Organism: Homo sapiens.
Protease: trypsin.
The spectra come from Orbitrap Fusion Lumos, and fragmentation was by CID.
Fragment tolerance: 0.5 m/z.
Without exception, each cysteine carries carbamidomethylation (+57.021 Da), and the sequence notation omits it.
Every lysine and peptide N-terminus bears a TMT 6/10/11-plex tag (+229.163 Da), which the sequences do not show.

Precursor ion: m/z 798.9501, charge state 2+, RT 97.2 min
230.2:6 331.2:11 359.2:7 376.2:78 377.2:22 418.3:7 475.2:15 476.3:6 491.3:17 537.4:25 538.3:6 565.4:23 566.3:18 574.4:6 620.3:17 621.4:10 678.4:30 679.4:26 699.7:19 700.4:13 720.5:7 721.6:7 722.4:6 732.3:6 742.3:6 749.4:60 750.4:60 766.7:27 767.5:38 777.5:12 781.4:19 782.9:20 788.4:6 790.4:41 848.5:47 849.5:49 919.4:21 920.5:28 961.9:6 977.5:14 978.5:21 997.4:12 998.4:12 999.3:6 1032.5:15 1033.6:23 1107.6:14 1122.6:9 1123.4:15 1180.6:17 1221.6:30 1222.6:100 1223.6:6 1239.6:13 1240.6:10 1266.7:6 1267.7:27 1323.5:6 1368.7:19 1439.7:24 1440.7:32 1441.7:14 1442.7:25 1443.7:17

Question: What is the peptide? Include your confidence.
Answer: TSFLAVEEDK
Estimated probability: 99%
Next best: n/a

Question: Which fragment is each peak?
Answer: {"y1+": 376.2, "y4+ or b5+": 749.4, "y5+ or b6+": 848.5, "b9+": 1221.6, "b4+": 678.4, "a3+": 537.4, "b3+": 565.4, "y1+ isotope": 377.2, "y6+": 919.4, "y3+": 620.3, "y2+": 491.3, "y7+": 1032.5, "b7+": 977.5, "b1+": 331.2, "b2+": 418.3, "y1-NH3+": 359.2, "y9+": 1266.7}

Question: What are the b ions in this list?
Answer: b1, b2, b3, b4, b7 and b9.